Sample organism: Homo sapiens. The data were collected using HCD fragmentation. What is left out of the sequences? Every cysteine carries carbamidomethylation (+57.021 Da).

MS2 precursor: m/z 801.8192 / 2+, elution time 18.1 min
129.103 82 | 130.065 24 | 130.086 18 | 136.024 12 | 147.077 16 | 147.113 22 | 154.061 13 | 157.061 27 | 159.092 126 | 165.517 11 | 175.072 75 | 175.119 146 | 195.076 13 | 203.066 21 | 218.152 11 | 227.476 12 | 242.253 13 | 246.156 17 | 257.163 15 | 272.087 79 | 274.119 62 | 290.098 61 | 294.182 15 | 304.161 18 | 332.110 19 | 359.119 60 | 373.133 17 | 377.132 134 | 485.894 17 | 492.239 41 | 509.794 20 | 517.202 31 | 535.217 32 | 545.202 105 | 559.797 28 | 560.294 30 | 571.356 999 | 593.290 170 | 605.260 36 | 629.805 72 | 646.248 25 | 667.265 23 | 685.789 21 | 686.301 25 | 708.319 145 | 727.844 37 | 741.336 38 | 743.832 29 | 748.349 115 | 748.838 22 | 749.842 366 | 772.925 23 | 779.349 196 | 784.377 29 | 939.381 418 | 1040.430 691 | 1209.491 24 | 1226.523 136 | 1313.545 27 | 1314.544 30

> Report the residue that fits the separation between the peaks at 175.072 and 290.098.
The interval measures 115.026 and matches aspartate (D), residue mass 115.027.

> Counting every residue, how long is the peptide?
14 residues in total.

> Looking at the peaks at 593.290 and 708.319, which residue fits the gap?
Difference 115.029, in line with aspartate (D) (residue mass 115.027).

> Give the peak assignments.
175.119: y(1), 304.161: y(2), 492.239: y(4), 593.290: y(5), 708.319: y(6), 779.349: y(7), 939.381: y(8), 1040.430: y(9), 1226.523: y(10), 1313.545: y(11), 175.072: b(2), 290.098: b(3), 377.132: b(4), 1209.491: y(10)-NH3, 157.061: b(2)-H2O, 272.087: b(3)-H2O, 359.119: b(4)-H2O, 545.202: b(5)-H2O, 646.248: b(6)-H2O, 147.077: a(2), 203.066: internal SD, 274.119: internal SW, 159.092: imm(W), 1314.544: y(11) M+1

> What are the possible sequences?
SSDSWTCADTSTER
ID confidence: almost certain

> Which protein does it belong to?
ADP-ribosylation factor GTPase-activating protein 1 (ARFGAP1, Q8N6T3), residues 345 to 358.